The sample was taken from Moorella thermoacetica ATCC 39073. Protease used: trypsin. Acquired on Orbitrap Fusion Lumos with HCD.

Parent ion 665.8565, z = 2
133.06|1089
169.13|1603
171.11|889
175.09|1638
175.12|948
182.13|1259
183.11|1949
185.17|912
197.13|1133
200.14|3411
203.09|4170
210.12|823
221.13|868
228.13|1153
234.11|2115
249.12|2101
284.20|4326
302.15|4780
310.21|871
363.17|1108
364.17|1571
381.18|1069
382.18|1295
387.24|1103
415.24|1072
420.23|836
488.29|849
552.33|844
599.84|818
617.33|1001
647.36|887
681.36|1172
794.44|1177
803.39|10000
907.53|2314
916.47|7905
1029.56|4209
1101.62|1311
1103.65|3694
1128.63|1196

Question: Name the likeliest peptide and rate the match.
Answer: MAVILGEEELAR
Confidence: 0.99

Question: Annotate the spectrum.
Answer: 171.11 (int. AV), 175.09 (a2+), 175.12 (y1+), 203.09 (b2+), 284.20 (int. AVI), 302.15 (b3+), 387.24 (a4+), 415.24 (b4+), 488.29 (y4+), 617.33 (y5+), 803.39 (y7+), 916.47 (y8+), 1029.56 (y9+), 1128.63 (y10+)
Further peaks fit a co-eluting peptide: QVPVLINYTVGK (2+), giving 228.13 (b2+), 681.36 (y6+), 794.44 (y7+), 907.53 (y8+), 1103.65 (y10+)